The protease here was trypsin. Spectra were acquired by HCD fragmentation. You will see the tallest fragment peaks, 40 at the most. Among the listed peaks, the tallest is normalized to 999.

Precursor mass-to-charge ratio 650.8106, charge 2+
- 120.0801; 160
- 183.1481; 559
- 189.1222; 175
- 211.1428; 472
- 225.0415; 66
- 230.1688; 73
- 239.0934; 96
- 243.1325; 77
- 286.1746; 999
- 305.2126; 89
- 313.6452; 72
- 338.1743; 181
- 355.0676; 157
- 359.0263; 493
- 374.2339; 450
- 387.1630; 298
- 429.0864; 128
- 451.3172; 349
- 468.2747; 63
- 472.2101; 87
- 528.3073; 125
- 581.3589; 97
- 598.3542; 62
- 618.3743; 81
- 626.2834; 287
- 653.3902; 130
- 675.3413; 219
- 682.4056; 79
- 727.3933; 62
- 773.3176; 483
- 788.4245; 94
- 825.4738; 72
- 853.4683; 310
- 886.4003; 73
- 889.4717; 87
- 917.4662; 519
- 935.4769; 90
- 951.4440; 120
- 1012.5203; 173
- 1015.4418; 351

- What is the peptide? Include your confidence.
  [TMTpro]-S[Phospho]PGM[Oxidation]LEPLG
Certainty: 99%

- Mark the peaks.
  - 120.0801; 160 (none)
- 183.1481; 559 (none)
- 189.1222; 175 (y2)
- 211.1428; 472 (none)
- 225.0415; 66 (none)
- 230.1688; 73 (none)
- 239.0934; 96 (none)
- 243.1325; 77 (none)
- 286.1746; 999 (y3)
- 305.2126; 89 (cleaved tag)
- 313.6452; 72 (none)
- 338.1743; 181 (none)
- 355.0676; 157 (none)
- 359.0263; 493 (none)
- 374.2339; 450 (none)
- 387.1630; 298 (none)
- 429.0864; 128 (none)
- 451.3172; 349 (none)
- 468.2747; 63 (none)
- 472.2101; 87 (b1)
- 528.3073; 125 (none)
- 581.3589; 97 (none)
- 598.3542; 62 (none)
- 618.3743; 81 (none)
- 626.2834; 287 (b3)
- 653.3902; 130 (none)
- 675.3413; 219 (none)
- 682.4056; 79 (none)
- 727.3933; 62 (none)
- 773.3176; 483 (b4)
- 788.4245; 94 (b5-H3PO4)
- 825.4738; 72 (none)
- 853.4683; 310 (none)
- 886.4003; 73 (b5)
- 889.4717; 87 (none)
- 917.4662; 519 (b6-H3PO4)
- 935.4769; 90 (none)
- 951.4440; 120 (b6-CH4SO)
- 1012.5203; 173 (none)
- 1015.4418; 351 (b6)

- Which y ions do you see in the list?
  y2 and y3.